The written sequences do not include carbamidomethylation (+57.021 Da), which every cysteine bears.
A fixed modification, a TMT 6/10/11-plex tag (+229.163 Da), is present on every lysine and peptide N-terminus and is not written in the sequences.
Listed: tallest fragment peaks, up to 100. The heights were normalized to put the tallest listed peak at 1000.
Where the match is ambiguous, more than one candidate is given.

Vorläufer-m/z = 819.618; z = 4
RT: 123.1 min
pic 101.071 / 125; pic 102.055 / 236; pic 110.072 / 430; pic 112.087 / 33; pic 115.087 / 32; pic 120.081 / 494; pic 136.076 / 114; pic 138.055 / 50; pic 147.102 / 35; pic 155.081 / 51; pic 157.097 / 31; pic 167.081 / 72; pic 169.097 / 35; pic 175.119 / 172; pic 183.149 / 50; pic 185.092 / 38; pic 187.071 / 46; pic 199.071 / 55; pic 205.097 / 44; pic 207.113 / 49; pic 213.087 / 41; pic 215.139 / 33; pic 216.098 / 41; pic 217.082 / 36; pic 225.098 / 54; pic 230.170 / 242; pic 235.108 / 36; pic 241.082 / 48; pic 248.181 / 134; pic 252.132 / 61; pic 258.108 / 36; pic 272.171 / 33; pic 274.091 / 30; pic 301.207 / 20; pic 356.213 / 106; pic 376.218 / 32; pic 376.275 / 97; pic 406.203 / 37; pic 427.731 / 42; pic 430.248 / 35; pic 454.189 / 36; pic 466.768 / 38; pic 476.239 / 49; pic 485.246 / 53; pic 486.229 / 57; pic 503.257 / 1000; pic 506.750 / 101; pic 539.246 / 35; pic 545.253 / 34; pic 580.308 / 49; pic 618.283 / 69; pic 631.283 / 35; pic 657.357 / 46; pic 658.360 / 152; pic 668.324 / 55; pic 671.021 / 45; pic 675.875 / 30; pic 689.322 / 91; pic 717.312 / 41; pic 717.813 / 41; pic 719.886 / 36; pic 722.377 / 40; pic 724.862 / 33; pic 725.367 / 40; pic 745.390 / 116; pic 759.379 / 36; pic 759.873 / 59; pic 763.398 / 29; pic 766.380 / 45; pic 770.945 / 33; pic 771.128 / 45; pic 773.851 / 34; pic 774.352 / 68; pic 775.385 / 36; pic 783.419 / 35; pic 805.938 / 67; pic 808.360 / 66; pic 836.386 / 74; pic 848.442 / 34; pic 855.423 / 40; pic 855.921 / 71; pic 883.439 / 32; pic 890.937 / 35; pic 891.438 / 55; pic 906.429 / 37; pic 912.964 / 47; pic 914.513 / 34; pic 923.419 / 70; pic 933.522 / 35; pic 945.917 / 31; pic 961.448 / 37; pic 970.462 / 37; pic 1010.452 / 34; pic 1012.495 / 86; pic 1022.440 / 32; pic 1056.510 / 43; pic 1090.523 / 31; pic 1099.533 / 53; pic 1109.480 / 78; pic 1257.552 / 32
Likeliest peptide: GS[Phospho]PVRHS[Phospho]PPELSQEEFGESFADPGSSR
Estimated confidence: 99%
Lower-ranked matches: none
Calculated monoisotopic mass: 3274.4172 Da
Intensity explained: 62%
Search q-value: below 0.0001
Species: Mus musculus
Order taken from the database: G1-S2, P3-E10, Q13-E14, G17-E18, G24-S26
Peak labels: 175.119 y1, 406.203 y4, 503.257 y5, 252.132 y5++, 618.283 y6, 689.322 y7, 836.386 y8, 923.419 y9, 1109.480 y11, 454.189 b2, 717.312 b10++, 773.851 b11++, 545.253 b12+++, 945.917 b14++, 1010.452 b15++, 485.246 y5-H2O, 486.229 y5-NH3, 356.213 b2-H3PO4, 1012.495 b7-H3PO4, 506.750 b7-H3PO4++, 668.324 b10-H3PO4++, 724.862 b11-H3PO4++, 808.360 b12-H2O++, 961.448 b15-H3PO4++, 155.081 int. PG, 185.092 int. DP-CO, 187.071 int. GE, 199.071 int. ES-H2O, 205.097 int. FG, 207.113 int. SF-CO, 213.087 int. DP, 216.098 int. SQ, 217.082 int. ES, 235.108 int. SF, 258.108 int. QE, 101.071 Q immonium, 102.055 E immonium, 110.072 H immonium, 112.087 R-NH3 immonium, 120.081 F immonium, 230.170 cleaved tag, 717.813 b10++ 13C, 725.367 b11-H3PO4++ 13C

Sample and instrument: This one is from Mus musculus. Proteolysis was carried out with trypsin. The experiment used HCD for fragmentation.